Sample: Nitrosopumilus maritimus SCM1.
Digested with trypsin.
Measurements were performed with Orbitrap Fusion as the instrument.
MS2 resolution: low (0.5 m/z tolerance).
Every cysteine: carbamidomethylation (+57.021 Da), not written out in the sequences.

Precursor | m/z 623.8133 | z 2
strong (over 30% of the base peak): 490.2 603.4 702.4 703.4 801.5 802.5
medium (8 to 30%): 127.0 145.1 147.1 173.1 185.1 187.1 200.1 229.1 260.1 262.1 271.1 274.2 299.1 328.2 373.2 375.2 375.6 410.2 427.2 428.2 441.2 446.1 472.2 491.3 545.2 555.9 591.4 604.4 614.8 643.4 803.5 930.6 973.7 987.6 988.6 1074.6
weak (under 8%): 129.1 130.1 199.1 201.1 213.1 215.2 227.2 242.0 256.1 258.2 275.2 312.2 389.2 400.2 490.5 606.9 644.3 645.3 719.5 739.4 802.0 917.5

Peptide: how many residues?
Peptide length = 12 residues.

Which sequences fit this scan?
GDSGEVVIDLDK
Reliability: confident, 99%

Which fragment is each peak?
y1-H2O+ at 129.1 | a2+ at 145.1 | y1+ at 147.1 | b2+ at 173.1 | b3-H2O+ at 242.0 | b3+ at 260.1 | y2+ at 262.1 | b4-H2O+ at 299.1 | y3+ at 375.2 | b5-H2O+ at 428.2 | b5+ at 446.1 | y4-H2O+ at 472.2 | y4+ at 490.2 | b6+ at 545.2 | y5+ at 603.4 | y5+ M+1 at 604.4 | precursor-H2O++ at 614.8 | b7+ at 644.3 | y6+ at 702.4 | y6+ M+1 at 703.4 | b8-H2O+ at 739.4 | y7+ at 801.5 | y8+ at 930.6 | y9+ at 987.6 | y10+ at 1074.6

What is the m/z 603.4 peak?
The peak at m/z 603.4 comes from y5+, that is, the last 5 residues (IDLDK), charge 1+.

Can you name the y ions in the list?
y1, y2, y3, y4, y5, y6, y7, y8, y9 and y10.